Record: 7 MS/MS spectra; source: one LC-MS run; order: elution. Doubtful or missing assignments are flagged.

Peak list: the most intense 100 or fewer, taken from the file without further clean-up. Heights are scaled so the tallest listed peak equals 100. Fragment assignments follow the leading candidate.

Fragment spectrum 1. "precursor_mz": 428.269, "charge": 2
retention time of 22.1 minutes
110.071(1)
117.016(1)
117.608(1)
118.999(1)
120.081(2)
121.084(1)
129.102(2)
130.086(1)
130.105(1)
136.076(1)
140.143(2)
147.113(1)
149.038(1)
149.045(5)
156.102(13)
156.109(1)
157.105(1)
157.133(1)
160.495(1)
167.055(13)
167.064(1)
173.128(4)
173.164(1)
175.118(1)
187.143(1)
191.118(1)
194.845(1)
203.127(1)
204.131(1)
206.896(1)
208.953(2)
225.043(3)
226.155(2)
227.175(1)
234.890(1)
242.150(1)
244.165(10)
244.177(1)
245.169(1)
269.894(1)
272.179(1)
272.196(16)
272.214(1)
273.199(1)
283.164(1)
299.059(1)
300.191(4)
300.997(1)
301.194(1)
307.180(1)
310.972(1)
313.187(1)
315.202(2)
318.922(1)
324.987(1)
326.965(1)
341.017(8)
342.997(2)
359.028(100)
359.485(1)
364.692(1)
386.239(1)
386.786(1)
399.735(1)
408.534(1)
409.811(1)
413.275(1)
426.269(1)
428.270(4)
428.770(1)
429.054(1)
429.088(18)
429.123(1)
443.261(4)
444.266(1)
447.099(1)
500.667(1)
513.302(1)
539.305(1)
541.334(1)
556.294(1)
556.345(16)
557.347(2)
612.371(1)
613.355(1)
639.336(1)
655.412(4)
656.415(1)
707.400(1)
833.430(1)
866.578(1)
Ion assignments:
a2	272.20
y6	556.35
y2	244.17
y5	443.26
a1	173.13
b2	300.19
parent 2+	428.27
y7	655.41
y6 isotope	557.35
y2-H2O	226.16
y1-H2O	129.10
y3	315.20
y1	147.11
a2 isotope	273.20
b3	413.28
parent 2+ isotope	428.77
b6	612.37
int(LGAA)	313.19
b5	541.33
int(LGA)	242.15
y7 isotope	656.42
b2-NH3	283.16
y2 isotope	245.17
y1-NH3	130.09
y4	386.24
y5 isotope	444.27
b2 isotope	301.19
y1-H2O isotope	130.11
Candidate: K(lac)VLGAAPK 90%
PTMs: lactylation on K1
Explained intensity: 30%
Cleavages seen: 7 of 7

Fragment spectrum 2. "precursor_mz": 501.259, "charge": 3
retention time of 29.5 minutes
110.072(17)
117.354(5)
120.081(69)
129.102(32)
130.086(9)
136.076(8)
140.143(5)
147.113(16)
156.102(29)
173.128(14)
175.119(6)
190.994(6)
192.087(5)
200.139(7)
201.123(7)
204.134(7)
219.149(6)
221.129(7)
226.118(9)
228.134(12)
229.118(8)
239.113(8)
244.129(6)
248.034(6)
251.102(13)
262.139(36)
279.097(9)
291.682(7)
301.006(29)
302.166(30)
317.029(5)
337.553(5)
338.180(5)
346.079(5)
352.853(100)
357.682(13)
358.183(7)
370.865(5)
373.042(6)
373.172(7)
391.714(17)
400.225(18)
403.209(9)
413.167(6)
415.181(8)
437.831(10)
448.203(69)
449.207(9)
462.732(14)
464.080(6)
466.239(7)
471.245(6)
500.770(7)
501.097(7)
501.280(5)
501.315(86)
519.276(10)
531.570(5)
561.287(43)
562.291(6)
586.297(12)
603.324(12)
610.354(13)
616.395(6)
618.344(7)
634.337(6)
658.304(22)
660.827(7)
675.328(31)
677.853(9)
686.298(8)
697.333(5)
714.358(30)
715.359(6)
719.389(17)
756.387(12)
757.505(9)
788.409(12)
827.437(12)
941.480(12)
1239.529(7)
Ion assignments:
y4	448.20
imm. F	120.08
y5	561.29
y2	262.14
y1-H2O	129.10
y6	675.33
b5	714.36
y6-NH3	658.30
imm. H	110.07
y1	147.11
b7-NH3 2+	462.73
b5 2+	357.68
y7	788.41
b4	586.30
b7	941.48
int(LN)	228.13
b6	827.44
b8-NH3 2+	519.28
y1-NH3	130.09
y11 2+	677.85
y4 isotope	449.21
int(LGED)	415.18
int(TH)	239.11
int(HK(lac)Q)	466.24
int(LN-CO)	200.14
b5 2+ isotope	358.18
a2	221.13
y3-H2O	373.17
y2-H2O	244.13
b7 2+	471.25
y5 isotope	562.29
b5 isotope	715.36
b5-NH3	697.33
int(HK(lac))	338.18
Candidate: FTHK(lac)QLNLGEDK 75%; alternatively another sequence or form 25%

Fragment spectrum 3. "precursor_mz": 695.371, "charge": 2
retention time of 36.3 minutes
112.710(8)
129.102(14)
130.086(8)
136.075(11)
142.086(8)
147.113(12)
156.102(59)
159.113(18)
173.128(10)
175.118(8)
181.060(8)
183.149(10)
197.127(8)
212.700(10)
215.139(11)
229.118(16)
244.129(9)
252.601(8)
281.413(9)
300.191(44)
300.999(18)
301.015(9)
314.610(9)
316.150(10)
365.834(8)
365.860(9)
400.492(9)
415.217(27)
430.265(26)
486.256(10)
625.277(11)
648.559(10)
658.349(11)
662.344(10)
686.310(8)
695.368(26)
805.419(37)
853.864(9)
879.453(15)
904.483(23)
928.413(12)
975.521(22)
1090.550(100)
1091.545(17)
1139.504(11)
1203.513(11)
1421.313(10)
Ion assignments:
y10	1090.55
b2	300.19
y7	805.42
b3	415.22
y4	430.27
parent 2+	695.37
y8	904.48
y9	975.52
y10 isotope	1091.55
y1-H2O	129.10
y1	147.11
y6	658.35
int(K(lac)D)	316.15
b4	486.26
y1-NH3	130.09
Candidate: VK(lac)DAVFNNPSVK 90%
PTMs: lactylation on K2
Explained intensity: 50%
Cleavages seen: 7 of 11

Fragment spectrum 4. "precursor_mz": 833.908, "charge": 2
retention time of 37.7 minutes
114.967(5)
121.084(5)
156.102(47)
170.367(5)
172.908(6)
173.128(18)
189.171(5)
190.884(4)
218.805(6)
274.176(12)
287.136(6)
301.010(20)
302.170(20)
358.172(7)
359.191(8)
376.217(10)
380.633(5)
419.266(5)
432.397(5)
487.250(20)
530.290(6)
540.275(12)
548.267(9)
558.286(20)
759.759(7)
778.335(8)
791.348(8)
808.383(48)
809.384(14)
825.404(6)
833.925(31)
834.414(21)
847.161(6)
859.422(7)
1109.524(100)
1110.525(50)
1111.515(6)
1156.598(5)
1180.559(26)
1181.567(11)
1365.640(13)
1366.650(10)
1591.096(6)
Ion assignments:
y10	1109.52
y10 isotope	1110.53
y7	808.38
y11	1180.56
b2	302.17
b5	558.29
b4	487.25
a1	173.13
y7 isotope	809.38
y13	1365.64
a2	274.18
b5-H2O	540.28
y11 isotope	1181.57
y13 isotope	1366.65
y5	548.27
b3	359.19
y7-NH3	791.35
int(TGQA)	358.17
b8	859.42
int(TGQ)	287.14
a5	530.29
Candidate: K(lac)TGQAPGFPYTDANK 40%; alternatively another sequence or form 60%

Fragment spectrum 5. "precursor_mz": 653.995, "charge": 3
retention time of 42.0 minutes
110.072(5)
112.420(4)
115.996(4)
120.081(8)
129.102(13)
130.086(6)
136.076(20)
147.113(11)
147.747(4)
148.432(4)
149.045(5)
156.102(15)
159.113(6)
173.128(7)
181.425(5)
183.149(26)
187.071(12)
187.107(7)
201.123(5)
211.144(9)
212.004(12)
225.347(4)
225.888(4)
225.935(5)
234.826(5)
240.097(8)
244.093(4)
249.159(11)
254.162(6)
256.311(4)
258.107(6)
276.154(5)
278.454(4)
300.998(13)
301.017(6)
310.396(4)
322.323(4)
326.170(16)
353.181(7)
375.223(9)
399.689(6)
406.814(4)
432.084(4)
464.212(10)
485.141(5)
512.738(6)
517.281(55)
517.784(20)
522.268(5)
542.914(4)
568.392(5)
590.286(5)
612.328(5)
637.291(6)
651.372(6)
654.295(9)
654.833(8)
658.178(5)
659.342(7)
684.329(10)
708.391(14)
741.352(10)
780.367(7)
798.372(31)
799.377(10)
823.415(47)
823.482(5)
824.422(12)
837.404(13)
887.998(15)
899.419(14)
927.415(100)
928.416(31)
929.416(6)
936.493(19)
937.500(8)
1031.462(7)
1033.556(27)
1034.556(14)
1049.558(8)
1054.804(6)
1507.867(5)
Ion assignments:
b8	927.42
y9 2+	517.28
y7	823.42
b7	798.37
b8 isotope	928.42
y9	1033.56
int(PL-CO)	183.15
y9 2+ isotope	517.78
imm. Y	136.08
int(PLD)	326.17
a8	899.42
y6	708.39
y9 isotope	1034.56
y1-H2O	129.10
int(GE)	187.07
y7 isotope	824.42
y1	147.11
b5	684.33
b6	741.35
b7 isotope	799.38
b8 2+	464.21
int(PL)	211.14
y3	375.22
int(PLDGYL)	659.34
b7-H2O	780.37
b8 2nd isotope	929.42
b7 2+	399.69
b2	254.16
y1-NH3	130.09
y5	651.37
b9 2+	512.74
y2	276.15
int(GGE)	244.09
Candidate: RPK(lac)DDGGEPLDGYLVEK 90%
PTMs: lactylation on K3
Explained intensity: 64%
Cleavages seen: 12 of 16

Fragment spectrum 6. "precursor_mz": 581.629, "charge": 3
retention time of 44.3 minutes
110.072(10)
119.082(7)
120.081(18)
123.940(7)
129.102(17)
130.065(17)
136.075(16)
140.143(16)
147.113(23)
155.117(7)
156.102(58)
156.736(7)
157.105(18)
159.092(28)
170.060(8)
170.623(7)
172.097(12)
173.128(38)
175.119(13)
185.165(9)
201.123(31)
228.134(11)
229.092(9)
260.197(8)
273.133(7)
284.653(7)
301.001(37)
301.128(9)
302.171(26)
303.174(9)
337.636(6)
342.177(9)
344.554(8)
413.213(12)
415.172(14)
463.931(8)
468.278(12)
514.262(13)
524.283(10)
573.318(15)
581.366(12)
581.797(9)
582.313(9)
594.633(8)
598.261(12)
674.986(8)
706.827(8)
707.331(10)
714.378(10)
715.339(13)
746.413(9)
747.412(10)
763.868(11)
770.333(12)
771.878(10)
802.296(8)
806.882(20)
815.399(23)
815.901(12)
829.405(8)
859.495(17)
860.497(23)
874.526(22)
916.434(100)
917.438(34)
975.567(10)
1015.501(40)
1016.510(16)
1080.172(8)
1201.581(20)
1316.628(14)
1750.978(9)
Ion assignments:
y7	916.43
y8	1015.50
a2	173.13
y7 isotope	917.44
b2	201.12
imm. W	159.09
int(K(lac)T)	302.17
y1	147.11
y13 2+	815.40
y13-NH3 2+	806.88
y9	1201.58
y1-H2O	129.10
y8 isotope	1016.51
int(NNW)	415.17
y11 2+	715.34
y4	514.26
y3	413.21
y13 2+ isotope	815.90
int(IN)	228.13
y12 2+	771.88
y11-NH3 2+ isotope	707.33
b5-H2O	524.28
imm. H	110.07
y5	714.38
int(INN)	342.18
int(NN)	229.09
int(NW)	301.13
int(K(lac)T) isotope	303.17
y11-NH3 2+	706.83
y6	829.41
int(NW-CO)	273.13
Candidate: ISINNWVSDK(lac)THEK 90%
PTMs: lactylation on K10
Explained intensity: 53%
Cleavages seen: 11 of 13

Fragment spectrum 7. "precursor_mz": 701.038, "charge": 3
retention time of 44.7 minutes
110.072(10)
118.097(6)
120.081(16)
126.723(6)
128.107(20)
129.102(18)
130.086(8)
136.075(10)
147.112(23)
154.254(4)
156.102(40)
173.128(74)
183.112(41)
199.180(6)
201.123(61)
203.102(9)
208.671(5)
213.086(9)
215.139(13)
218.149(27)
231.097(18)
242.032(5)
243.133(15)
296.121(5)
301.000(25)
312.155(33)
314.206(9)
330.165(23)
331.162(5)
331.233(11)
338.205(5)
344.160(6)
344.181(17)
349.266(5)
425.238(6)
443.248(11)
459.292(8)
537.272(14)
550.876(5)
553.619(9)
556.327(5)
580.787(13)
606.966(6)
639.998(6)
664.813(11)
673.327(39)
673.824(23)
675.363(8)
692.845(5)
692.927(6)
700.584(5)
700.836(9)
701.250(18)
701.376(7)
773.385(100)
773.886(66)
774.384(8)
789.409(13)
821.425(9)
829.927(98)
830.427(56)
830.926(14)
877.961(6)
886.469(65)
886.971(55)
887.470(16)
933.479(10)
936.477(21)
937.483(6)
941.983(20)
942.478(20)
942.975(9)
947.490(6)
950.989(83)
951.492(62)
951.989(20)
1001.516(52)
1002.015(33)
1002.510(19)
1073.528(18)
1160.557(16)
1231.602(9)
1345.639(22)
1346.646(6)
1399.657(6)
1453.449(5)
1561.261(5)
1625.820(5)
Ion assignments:
y13 2+	773.39
y14 2+	829.93
y16 2+	950.99
a2	173.13
y13 2+ isotope	773.89
y15 2+	886.47
y16 2+ isotope	951.49
b2	201.12
y14 2+ isotope	830.43
y15 2+ isotope	886.97
y17 2+	1001.52
b2-H2O	183.11
y12 2+	673.33
b3-H2O	312.16
y17 2+ isotope	1002.02
y2	218.15
y1	147.11
y12 2+ isotope	673.82
b3	330.17
y12	1345.64
y8	936.48
y16-H2O 2+	941.98
y16-H2O 2+ isotope	942.48
y16 2+ 2nd isotope	951.99
y17 2+ 2nd isotope	1002.51
y9	1073.53
y1-H2O	129.10
int(TE)	231.10
int(TEL)	344.18
imm. F	120.08
y15 2+ 2nd isotope	887.47
y10	1160.56
int(EL)	243.13
y14 2+ 2nd isotope	830.93
y9 2+	537.27
y10 2+	580.79
int(EL-CO)	215.14
y7	789.41
b4	443.25
y3	331.23
y12-NH3 2+	664.81
b16-H2O 2+	933.48
imm. H	110.07
y16-H2O 2+ 2nd isotope	942.98
int(TE-CO)	203.10
y11	1231.60
y3-NH3	314.21
int(TE-H2O)	213.09
y1-NH3	130.09
y6	675.36
y13 2+ 2nd isotope	774.38
y4	459.29
y12 isotope	1346.65
y8 isotope	937.48
y15-NH3 2+	877.96
b4-H2O	425.24
b5	556.33
Candidate: VTELLK(lac)NASHFNSEQLAK 90%
PTMs: lactylation on K6
Explained intensity: 85%
Cleavages seen: 16 of 17

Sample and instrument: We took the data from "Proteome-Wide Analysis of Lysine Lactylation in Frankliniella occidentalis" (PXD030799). The material is from Frankliniella sp. BIOUG14947-G11. Sample details: material: whole insect; extract: anti-lactyllysine immunoaffinity enrichment. Enzyme: trypsin. The peptide ions were fragmented by HCD; the mass spectrometer was Q Exactive HF.